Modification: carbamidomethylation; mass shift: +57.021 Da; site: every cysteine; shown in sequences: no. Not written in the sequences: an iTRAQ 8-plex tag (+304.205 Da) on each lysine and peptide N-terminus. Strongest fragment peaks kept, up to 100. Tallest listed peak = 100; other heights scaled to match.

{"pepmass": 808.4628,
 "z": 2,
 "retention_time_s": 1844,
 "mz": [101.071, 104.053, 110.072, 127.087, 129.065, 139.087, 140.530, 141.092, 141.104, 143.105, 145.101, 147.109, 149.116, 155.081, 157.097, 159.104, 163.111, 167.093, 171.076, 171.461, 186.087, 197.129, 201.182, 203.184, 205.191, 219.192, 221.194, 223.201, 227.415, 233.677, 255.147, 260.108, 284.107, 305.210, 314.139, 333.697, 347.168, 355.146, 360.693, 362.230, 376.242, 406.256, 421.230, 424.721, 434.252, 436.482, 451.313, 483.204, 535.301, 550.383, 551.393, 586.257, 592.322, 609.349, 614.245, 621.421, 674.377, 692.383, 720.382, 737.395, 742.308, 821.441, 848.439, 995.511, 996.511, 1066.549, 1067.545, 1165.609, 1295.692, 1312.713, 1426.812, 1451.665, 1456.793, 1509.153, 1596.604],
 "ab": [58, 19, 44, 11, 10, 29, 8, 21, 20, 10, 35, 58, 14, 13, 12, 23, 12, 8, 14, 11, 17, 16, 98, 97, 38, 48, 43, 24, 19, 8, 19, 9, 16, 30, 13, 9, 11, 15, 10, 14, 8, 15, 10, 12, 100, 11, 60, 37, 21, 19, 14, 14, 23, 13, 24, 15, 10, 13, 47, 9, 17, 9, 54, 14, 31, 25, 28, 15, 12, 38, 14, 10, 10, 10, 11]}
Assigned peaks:
- y1, 451.31
- y2, 550.38
- y3, 621.42
- b1, 434.25
- b2, 535.30
- b3, 592.32
- b4, 720.38
- b5, 848.44
- b6, 995.51
- b7, 1066.55
- b8, 1165.61
- y4-NH3 2+, 376.24
- a1, 406.26
- a4, 692.38
- int(QFA), 347.17
- Imm-Q, 101.07
- tag ion, 305.21
- b7 isotope, 1067.55
Proposed peptides: {"ETGQQFAVK": "very strong, 99%"}
Chemical formula: C58[13C]14H118N18[15N]2O21; Calculated mass: 1614.9191 Da; Explained intensity: 32%; Bonds covered: 8 of 8; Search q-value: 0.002; Order not fixed by the main ion series: none

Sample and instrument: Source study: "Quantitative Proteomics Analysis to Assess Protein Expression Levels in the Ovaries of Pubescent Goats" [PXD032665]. The material is from Capra hircus. Recorded for this sample: strain: Anhui white goat; material: ovary; itraq mix: prepubertal and pubertal ovaries. Cleaved with trypsin. The mass spectrometer was Q Exactive HF.